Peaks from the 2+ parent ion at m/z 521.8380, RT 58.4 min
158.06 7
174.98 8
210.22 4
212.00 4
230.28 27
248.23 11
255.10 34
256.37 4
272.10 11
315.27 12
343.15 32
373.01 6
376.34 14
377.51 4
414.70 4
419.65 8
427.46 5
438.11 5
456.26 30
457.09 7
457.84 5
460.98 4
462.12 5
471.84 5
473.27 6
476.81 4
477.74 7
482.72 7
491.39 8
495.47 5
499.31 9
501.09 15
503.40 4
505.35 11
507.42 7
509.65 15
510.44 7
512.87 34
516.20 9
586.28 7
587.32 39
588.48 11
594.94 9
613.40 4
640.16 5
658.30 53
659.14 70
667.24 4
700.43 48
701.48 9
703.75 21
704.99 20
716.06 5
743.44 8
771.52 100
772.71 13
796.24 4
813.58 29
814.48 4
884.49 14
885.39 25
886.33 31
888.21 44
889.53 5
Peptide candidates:
1. (tmt)-LLMALPR (prob. 98%)
Modified residues: a TMT 6/10/11-plex tag on the N-terminus
Calculated mass: 1041.6572 Da
Protein match: Protein scribble homolog (SCRIB, Q14160)
Organism: Homo sapiens
Peaks accounted for:
* 174.98 = y_1
* 272.10 = y_2
* 700.43 = y_6
* 343.15 = b_1
* 658.30 = b_4
* 771.52 = b_5
* 158.06 = y_1-NH3
* 255.10 = y_2-NH3
* 315.27 = a_1
* 743.44 = a_5
* 456.26 = y_4 or b_2
* 587.32 = y_5 or b_3
* 512.87 = precursor-H2O^2
* 701.48 = y_6 M+1
* 772.71 = b_5 M+1

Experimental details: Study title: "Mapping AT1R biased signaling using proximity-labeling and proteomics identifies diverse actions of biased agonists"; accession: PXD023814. Organism: Homo sapiens. Sample conditions: material: cells (streptavidin-enriched proximity-labeled proteins); genotype: doxycycline-inducible AT1R-APEX overexpression; extract: biotin-streptavidin enrichment; method: TMT multiplexed labeling, Orbitrap. Digestion protease: trypsin. Fragmentation was carried out by CID. Low-resolution MS/MS; allow 0.5 m/z on fragment masses.